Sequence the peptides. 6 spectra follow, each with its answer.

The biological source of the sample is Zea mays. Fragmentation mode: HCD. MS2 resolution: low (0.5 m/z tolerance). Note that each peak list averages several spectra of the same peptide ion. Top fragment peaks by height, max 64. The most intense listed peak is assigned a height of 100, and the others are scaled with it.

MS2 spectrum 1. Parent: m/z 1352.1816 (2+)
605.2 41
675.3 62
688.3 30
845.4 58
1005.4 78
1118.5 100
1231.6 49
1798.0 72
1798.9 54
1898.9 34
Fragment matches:
605.2 → b5+
675.3 → y5+
845.4 → y7+
1005.4 → y8+
1118.5 → y9+
1231.6 → y10+
1798.0 → y15+
1798.9 → y15+ M+1
1898.9 → y16+
ID: YNLDVSITPNQNLILC(cam)GIDQAWR
P(correct): 90%
Modified residues: carbamidomethylation on C16; Formula: C119H187N33O37S; Intensity explained: 95%; Residues the ladder does not order: Y1-V5, S6-I7, P9-L13, G17-I18, D19-R23

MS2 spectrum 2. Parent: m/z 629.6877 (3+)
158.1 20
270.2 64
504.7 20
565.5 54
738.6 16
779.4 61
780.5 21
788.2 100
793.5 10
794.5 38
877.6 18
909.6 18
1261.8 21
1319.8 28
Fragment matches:
158.1 → b2++
504.7 → y9++
565.5 → y5+
738.6 → y13++
779.4 → y7+
780.5 → y7+ M+1
1319.8 → y12+
ID: WKPRPTNVETLLASFK
P(correct): 90%
Modified residues: none; Formula: C88H139N23O23; Intensity explained: 45%; Residues the ladder does not order: W1-K2, P5-N7, V8-E9, T10-L11, L12-K16

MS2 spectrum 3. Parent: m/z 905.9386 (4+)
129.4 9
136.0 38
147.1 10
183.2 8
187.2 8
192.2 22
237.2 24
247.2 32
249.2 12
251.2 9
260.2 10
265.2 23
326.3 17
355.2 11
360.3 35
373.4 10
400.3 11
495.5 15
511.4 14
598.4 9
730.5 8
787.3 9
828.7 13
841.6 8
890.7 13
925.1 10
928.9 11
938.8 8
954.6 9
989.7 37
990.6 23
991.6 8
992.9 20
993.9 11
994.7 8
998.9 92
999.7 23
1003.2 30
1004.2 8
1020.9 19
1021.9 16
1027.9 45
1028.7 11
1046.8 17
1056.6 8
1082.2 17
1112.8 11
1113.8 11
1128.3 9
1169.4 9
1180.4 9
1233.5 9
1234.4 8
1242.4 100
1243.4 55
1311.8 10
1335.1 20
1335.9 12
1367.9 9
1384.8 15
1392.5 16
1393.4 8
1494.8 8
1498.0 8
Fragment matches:
136.0 → imm(Y)
147.1 → y1+
187.2 → y3++
247.2 → b2-H2O+
260.2 → y2+
265.2 → b2+
355.2 → y3-H2O+
360.3 → b3-H2O+
373.4 → y3+
495.5 → y8++
730.5 → y13++
828.7 → y22+++
989.7 → y8+
990.6 → y8+ M+1
998.9 → y27+++
1020.9 → y18++
1027.9 → y28+++
1113.8 → y20++
1242.4 → y22++
1335.1 → y24++
1384.8 → y12-H2O+
1392.5 → y25++
ID: YTIYSPLDGQPC(cam)ADHDRATGEGVQPQEYVLIK
P(correct): 90%
Modified residues: carbamidomethylation on C12; Formula: C159H242N42O53S; Intensity explained: 52%; Residues the ladder does not order: Y1-T2, I3-Y4, P6-L7, G9-Q10, P11-C12, A13-D14, H15-T19, G20-Q24, P25-V29

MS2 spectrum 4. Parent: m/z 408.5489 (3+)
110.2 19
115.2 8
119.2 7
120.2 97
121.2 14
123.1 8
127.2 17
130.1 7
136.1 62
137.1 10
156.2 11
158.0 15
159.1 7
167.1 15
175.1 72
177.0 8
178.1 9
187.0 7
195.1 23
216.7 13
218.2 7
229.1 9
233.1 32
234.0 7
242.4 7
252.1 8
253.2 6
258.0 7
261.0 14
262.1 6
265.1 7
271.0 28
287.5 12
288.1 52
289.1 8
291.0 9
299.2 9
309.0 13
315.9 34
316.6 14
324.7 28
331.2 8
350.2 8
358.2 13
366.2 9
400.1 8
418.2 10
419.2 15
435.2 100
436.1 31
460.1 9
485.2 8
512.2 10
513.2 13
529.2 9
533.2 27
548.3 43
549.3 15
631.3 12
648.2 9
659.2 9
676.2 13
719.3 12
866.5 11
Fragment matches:
120.2 → imm(F)
136.1 → imm(Y)
158.0 → y1-NH3+
175.1 → y1+
218.2 → y3++
265.1 → b5++
288.1 → y2+
358.2 → b3+
418.2 → y3-NH3+
435.2 → y3+
436.1 → y3+ M+1
529.2 → b5+
548.3 → y4+
549.3 → y4+ M+1
676.2 → b6+
866.5 → y7+
ID: YGHNGFLFLR
P(correct): 99%
Modified residues: none; Formula: C59H82N16O13; Intensity explained: 48%; Residues the ladder does not order: Y1-H3, N4-G5

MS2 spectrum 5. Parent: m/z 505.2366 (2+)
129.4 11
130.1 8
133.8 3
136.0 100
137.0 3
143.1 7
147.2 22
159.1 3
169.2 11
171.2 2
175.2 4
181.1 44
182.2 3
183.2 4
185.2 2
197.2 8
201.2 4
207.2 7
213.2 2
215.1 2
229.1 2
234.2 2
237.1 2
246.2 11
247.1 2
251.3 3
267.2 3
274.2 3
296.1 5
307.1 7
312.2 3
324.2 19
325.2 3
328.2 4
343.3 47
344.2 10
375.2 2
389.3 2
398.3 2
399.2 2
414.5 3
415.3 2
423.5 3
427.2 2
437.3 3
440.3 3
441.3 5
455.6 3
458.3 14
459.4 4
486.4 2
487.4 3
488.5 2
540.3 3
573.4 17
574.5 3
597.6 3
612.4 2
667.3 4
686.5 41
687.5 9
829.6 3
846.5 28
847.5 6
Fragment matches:
130.1 → y1-NH3+
147.2 → y1+
246.2 → y2+
296.1 → a2+
324.2 → b2+
343.3 → y3+
437.3 → b3+
440.3 → y4-H2O+
441.3 → y4-NH3+
458.3 → y4+
459.4 → y4+ M+1
573.4 → y5+
574.5 → y5+ M+1
667.3 → b5+
686.5 → y6+
687.5 → y6+ M+1
846.5 → y7+
847.5 → y7+ M+1
ID: YC(cam)IDDPVK
P(correct): 99%
Modified residues: carbamidomethylation on C2; Formula: C44H68N10O15S; Intensity explained: 45%; Residues the ladder does not order: none

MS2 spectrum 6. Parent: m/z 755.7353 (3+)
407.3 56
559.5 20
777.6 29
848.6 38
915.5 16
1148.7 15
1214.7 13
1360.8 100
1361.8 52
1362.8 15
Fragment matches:
407.3 → b4+
559.5 → y5+
777.6 → y7+ or b8+
848.6 → y8+
1148.7 → y10+
1360.8 → y12+
1361.8 → y12+ M+1
ID: YTAAIGVTKPDYHAAFILADK
P(correct): 90%
Modified residues: none; Formula: C106H161N25O30; Intensity explained: 87%; Residues the ladder does not order: Y1-A4, I5-K9, P10-D11, Y12-H13, A14-F16, I17-K21